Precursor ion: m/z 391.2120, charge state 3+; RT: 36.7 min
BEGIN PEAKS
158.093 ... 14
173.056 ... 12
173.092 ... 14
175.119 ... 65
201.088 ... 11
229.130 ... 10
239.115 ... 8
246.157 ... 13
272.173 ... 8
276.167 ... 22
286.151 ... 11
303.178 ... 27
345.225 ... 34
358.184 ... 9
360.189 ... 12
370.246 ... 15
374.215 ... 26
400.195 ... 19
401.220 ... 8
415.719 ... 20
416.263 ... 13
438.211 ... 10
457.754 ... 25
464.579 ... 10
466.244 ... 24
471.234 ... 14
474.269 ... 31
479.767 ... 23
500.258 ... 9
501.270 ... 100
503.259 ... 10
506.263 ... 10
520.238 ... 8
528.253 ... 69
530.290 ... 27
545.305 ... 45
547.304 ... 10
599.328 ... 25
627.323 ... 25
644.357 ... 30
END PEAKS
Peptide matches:
1. RQDAGVAEVAR - almost certain
Mods: none; Theoretical neutral mass: 1170.6105 Da; Matched intensity: 42%; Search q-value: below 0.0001; Neutral mass: 1170.614 Da; Order not fixed by the main ion series: R1-D3
Peak annotations: b5 = 528.25; y1 = 175.12; y5 = 545.31; y3 = 345.23; y4 = 474.27; a6 = 599.33; b6 = 627.32; b3 = 400.20; b4 = 471.23; y1-NH3 = 158.09; y2 = 246.16; y2-NH3 = 229.13; a5 = 500.26
Probable co-eluting peptide: KLGAPAEEAGAR (3+), giving y3 = 303.18; b4 = 370.25; y4 = 374.22; y5 = 503.26

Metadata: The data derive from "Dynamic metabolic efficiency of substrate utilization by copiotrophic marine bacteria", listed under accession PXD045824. Species in the dataset: Alteromonas macleodii and Ruegeria pomeroyi DSS-3. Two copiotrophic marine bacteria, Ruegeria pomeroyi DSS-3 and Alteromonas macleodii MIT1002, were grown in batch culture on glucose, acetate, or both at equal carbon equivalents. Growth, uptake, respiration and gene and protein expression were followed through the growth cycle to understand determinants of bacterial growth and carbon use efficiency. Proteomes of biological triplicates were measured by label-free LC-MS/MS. Proteins were digested with trypsin. For these measurements the instrument was Orbitrap Fusion.